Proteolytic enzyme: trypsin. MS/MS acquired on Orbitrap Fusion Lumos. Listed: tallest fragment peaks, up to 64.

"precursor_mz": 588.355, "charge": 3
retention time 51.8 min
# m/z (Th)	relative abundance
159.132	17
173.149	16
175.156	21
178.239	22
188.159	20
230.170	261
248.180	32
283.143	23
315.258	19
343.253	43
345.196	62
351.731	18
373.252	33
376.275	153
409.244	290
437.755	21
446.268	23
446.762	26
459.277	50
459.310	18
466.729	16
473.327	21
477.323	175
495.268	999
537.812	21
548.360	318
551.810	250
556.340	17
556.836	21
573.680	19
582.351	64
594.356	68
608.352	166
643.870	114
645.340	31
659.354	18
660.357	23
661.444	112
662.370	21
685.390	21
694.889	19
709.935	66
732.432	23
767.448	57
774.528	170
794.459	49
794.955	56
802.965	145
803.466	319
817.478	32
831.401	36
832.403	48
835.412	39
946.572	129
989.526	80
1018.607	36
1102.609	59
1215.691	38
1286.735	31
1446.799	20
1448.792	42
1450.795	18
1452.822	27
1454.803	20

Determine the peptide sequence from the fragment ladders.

For precursor m/z 588.355 and charge 3+: neutral mass 1762.043 Da.

The y series goes from the C-terminus, and its starting value is water plus a proton (19.018):
y1 376.275: +357.257 = K(+229.16)
y2 477.323: +101.048 = T
y3 548.360: +71.037 = A
y4 661.444: +113.084 = L/I
y5 774.528: +113.084 = L/I
y7 946.572: +172.044 = tentatively D + G, order unknown
Last y -> MH+ (whole peptide): 816.48 = an unresolved gap

b series, read from the N-terminus, beginning at a proton (1.007):
b1 345.196: +344.189 = D with the terminal +229.16
b3 817.478: +472.282 = tentatively D + K(+229.16), order unknown
b5 989.526: +172.048 = tentatively D + G, order unknown
b6 1102.609: +113.083 = L/I
b7 1215.691: +113.082 = L/I
b8 1286.735: +71.044 = A
Delta (MH+ - H2O - last b): 458.30 = tentatively K(+229.16) + T, order unknown

Partial sequence: (+229.16)-D[472.282 Da][172.048 Da]LLATK(+229.16). L stands for leucine or isoleucine, which have the same mass.

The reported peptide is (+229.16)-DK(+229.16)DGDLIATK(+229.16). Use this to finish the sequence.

472.282 = K(+229.16)D (calculated 472.285)
172.048 = GD (calculated 172.048)
Its calculated mass is 1762.044 Da, and the precursor gives 1762.043.

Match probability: 0.99
Peaks accounted for:
mz,ion
230.170,whole tag
345.196,b1
351.731,b2^2
376.275,y1
409.244,b3^2
437.755,b4^2
459.310,y2-H2O
477.323,y2
495.268,b5^2
548.360,y3
551.810,b6^2
582.351,prec-H2O^3
608.352,b7^2
643.870,b8^2
645.340,int(K(+229.16)DGD)
661.444,y4
685.390,b9-H2O^2
709.935,y9^2
774.528,y5
817.478,b3
946.572,y7
989.526,b5
1102.609,b6
1215.691,b7
1286.735,b8